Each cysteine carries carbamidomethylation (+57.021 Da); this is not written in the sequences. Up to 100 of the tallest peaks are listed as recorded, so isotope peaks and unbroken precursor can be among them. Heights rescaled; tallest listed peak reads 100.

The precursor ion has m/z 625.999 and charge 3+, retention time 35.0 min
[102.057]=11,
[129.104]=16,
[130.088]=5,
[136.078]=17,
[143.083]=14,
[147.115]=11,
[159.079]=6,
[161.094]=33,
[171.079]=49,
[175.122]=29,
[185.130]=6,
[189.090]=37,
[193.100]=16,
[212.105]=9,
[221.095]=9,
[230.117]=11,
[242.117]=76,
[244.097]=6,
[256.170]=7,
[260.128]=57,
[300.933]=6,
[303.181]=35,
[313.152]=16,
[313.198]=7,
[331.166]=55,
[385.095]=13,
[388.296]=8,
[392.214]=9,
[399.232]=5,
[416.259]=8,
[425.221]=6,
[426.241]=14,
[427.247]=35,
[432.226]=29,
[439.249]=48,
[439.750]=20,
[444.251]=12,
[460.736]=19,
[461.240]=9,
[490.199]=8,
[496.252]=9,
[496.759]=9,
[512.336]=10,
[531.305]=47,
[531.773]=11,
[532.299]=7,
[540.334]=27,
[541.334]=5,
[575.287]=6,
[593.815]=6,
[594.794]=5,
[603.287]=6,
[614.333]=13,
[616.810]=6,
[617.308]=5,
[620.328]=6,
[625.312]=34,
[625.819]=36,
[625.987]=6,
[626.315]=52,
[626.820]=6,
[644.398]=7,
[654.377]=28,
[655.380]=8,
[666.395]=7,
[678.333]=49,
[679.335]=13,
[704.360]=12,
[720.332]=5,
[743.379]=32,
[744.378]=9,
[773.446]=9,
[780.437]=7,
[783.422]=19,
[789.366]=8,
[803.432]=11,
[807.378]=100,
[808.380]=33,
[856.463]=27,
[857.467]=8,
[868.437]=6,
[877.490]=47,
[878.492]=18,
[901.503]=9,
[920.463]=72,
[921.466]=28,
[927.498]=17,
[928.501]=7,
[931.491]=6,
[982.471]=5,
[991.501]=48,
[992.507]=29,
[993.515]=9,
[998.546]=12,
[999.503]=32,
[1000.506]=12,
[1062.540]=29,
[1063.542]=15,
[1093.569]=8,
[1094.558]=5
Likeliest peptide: RGVNLNETDPNYDLKK
Confidence: 99%
Other possibilities: none
Mods: none
Molecular formula: C80H130N24O28
Theoretical neutral mass: 1874.9486 Da
Cleavages seen: 9 of 15
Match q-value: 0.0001
Protein match: Anaerobic ribonucleoside-triphosphate reductase (nrdD, A0AAW9K2U6)
Position in protein: 360-375
Precursor neutral mass: 1874.975 Da
Interpreted peaks: 102.057 immonium E, 129.104 y1-H2O, 130.088 y1-NH3, 136.078 immonium Y, 147.115 y1, 388.296 y3, 392.214 b7^2, 427.247 b4, 439.249 y7^2, 439.750 y7^2 M+1, 490.199 internal DPNY, 512.336 a5, 540.334 b5, 541.334 b5 M+1, 603.287 internal PNYDL, 620.328 p-NH3^3, 654.377 b6, 655.380 b6 M+1, 666.395 y5, 678.333 b12-H2O^2, 780.437 y6, 783.422 b7, 877.490 y7, 878.492 y7 M+1, 982.471 b9-NH3, 999.503 b9, 1000.506 b9 M+1, 1093.569 y9
Probably mixed in: TSAALEM(ox)VEQR [z=2] - 175.122 y1, 189.090 b2, 260.128 b3, 303.181 y2, 331.166 b4, 432.226 y3, 444.251 b5, 720.332 b7, 807.378 y6, 920.463 y7, 991.501 y8, 1062.540 y9

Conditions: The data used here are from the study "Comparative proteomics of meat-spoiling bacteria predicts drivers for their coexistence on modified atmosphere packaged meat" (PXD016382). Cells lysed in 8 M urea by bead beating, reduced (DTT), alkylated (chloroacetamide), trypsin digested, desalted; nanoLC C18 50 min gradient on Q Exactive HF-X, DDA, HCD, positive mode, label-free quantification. Sample details: material: bacterial cells; medium: meat simulation medium; time: exponential growth phase. Protease used: trypsin. Spectra were acquired by HCD fragmentation; the instrument was Q Exactive HF-X.